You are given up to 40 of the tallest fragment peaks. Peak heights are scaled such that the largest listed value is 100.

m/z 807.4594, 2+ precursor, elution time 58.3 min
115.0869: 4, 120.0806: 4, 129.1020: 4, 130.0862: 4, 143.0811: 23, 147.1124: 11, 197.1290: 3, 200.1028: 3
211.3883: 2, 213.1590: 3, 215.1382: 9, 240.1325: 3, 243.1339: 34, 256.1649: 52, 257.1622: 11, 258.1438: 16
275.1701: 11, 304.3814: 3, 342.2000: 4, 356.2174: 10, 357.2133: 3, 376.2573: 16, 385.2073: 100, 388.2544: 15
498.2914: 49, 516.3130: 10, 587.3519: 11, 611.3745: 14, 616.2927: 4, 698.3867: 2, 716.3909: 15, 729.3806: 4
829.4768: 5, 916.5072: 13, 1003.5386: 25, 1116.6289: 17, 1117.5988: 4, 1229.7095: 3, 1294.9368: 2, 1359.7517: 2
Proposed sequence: (+43.01)-VIELLSSLEAQIQK (prob. 0.90)
Molecular formula: C71H124N18O24
Calculated monoisotopic mass: 1612.9036 Da
Protein: Uncharacterized protein (PCOR1329_LOCUS79457, A0ABN9XT76)
Residues: 1823-1836
Order taken from the database: none
Matched peaks: 115.0869 a1, 129.1020 y1-18, 130.0862 y1-17, 143.0811 b1, 147.1124 y1, 200.1028 AQ internal, 215.1382 IE-28 internal, 243.1339 IE internal, 256.1649 b2, 257.1622 y2-18, 258.1438 y2-17, 275.1701 y2, 356.2174 IEL internal, 357.2133 a3, 385.2073 b3, 388.2544 y3, 498.2914 b4, 516.3130 y4, 587.3519 y5, 611.3745 b5, 698.3867 y6-18, 716.3909 y6, 829.4768 y7, 916.5072 y8, 1003.5386 y9, 1116.6289 y10, 1229.7095 y11

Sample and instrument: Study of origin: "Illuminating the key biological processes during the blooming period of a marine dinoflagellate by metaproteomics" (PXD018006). Sample origin: Prorocentrum donghaiense. Sample conditions: material: cells (field phytoplankton); setting: coastal sea, dinoflagellate bloom area; extract: tryptic peptides, high-pH reversed-phase fraction. Proteins were digested with trypsin. Fragmentation was carried out by HCD, with Q Exactive HF as the instrument.